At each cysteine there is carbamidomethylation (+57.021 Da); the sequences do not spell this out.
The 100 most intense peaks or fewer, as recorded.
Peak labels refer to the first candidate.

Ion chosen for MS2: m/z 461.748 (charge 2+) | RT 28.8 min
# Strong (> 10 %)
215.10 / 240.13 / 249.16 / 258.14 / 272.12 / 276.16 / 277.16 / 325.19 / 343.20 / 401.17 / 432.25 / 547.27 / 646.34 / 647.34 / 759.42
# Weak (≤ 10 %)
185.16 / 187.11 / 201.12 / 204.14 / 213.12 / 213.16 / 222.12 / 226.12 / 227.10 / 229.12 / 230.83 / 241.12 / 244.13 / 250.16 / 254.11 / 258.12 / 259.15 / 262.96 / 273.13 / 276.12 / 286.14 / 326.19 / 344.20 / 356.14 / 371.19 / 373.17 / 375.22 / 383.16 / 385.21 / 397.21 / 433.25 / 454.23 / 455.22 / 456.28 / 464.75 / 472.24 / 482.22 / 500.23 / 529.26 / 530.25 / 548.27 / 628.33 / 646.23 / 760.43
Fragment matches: y2 276.16 | y3 375.22 | y4 432.25 | y5 547.27 | y6 646.34 | y7 759.42 | y2-H2O 258.14 | y5-H2O 529.26 | y6-H2O 628.33 | a2 249.16 | internal IV-CO 185.16 | internal VD-CO 187.11 | internal VE-CO 201.12 | internal IV 213.16 | internal VD 215.10 | internal VE 229.12 | internal VDG 272.12 | internal GVE 286.14 | internal VDGV 371.19 | internal IVDG 385.21 | internal DGVE 401.17 | a2 13C 250.16 | y2-H2O 13C 259.15 | internal VDG 13C 273.13 | y4 13C 433.25 | y5 13C 548.27 | y6 13C 647.34 | y7 13C 760.43
Putative IDs: {"YIVDGVEK": 0.99}
Chemical formula: C42H67N9O14; Theoretical neutral mass: 921.4807 Da; Cleavages seen: 6 of 7; Source protein: Uncharacterized protein (LMXM_31_3010, E9B384); Location: 342-349; Organism: Leishmania mexicana

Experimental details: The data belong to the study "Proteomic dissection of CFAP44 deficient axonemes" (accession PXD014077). The biological source of the sample is Leishmania mexicana MHOM/GT/2001/U1103. Experimental condition: strain: MHOM/GT/2001/U1103 Cas9 T7; material: flagellar skeletons (axonemes) of promastigotes; genotype: parental (Cas9 T7); extract: detergent- and salt-insoluble flagellar skeleton fraction. The protease here was trypsin. Acquisition details: instrument Q Exactive, fragmentation HCD.